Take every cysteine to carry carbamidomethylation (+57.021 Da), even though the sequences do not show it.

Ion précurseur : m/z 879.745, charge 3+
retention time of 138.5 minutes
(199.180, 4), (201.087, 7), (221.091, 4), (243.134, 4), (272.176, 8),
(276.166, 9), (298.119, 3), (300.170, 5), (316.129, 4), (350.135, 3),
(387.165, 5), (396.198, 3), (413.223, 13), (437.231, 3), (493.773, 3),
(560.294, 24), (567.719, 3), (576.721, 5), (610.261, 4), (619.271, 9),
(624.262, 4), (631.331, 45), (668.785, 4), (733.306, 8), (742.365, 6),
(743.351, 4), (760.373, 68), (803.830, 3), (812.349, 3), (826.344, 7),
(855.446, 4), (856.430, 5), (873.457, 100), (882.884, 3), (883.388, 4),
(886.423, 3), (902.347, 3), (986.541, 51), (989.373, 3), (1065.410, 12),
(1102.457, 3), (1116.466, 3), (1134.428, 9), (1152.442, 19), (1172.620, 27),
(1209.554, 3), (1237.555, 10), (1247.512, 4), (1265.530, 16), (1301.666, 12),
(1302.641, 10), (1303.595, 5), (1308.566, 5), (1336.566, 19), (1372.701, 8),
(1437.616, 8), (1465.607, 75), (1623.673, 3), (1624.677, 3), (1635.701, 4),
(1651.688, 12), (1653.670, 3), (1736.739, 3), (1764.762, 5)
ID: YGEDDDRVDSIAEWLLEAFHTR (prob. 99%)
Monoisotopic mass: 2636.2143 Da
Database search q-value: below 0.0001
What each peak is:
(199.180, 4) ?, (201.087, 7) int(AE), (221.091, 4) b2+, (243.134, 4) int(LE), (272.176, 8) int(WL-CO),
(276.166, 9) y2+, (298.119, 3) int(EW-H2O), (300.170, 5) int(WL), (316.129, 4) int(EW), (350.135, 3) b3+,
(387.165, 5) int(AEW), (396.198, 3) y3-NH3+, (413.223, 13) y3+, (437.231, 3) y7++, (493.773, 3) y8++,
(560.294, 24) y4+, (567.719, 3) b10-H2O++, (576.721, 5) b10++, (610.261, 4) ?, (619.271, 9) ?,
(624.262, 4) b11-H2O++, (631.331, 45) y5+, (668.785, 4) b12++, (733.306, 8) b13++, (742.365, 6) y6-H2O+,
(743.351, 4) y6-NH3+, (760.373, 68) y6+, (803.830, 3) ?, (812.349, 3) ?, (826.344, 7) b14++,
(855.446, 4) y7-H2O+, (856.430, 5) y7-NH3+, (873.457, 100) y7+, (882.884, 3) b15++, (883.388, 4) b15++ isotope,
(886.423, 3) ?, (902.347, 3) ?, (986.541, 51) y8+, (989.373, 3) ?, (1065.410, 12) b9+,
(1102.457, 3) ?, (1116.466, 3) ?, (1134.428, 9) b10-H2O+, (1152.442, 19) b10+, (1172.620, 27) y9+,
(1209.554, 3) ?, (1237.555, 10) ?, (1247.512, 4) b11-H2O+, (1265.530, 16) b11+, (1301.666, 12) y10+,
(1302.641, 10) ?, (1303.595, 5) ?, (1308.566, 5) a12+, (1336.566, 19) b12+, (1372.701, 8) y11+,
(1437.616, 8) a13+, (1465.607, 75) b13+, (1623.673, 3) ?, (1624.677, 3) ?, (1635.701, 4) ?,
(1651.688, 12) b14+, (1653.670, 3) ?, (1736.739, 3) ?, (1764.762, 5) b15+

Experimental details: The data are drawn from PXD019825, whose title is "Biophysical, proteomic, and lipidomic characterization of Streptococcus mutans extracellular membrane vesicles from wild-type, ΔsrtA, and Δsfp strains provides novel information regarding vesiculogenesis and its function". Species of origin: Streptococcus mutans serotype C. Experimental condition: material: cytoplasmic membrane; medium: Terleckyj defined medium; genotype: srtA deletion. The sample was digested using trypsin. MS instrument: Q Exactive HF.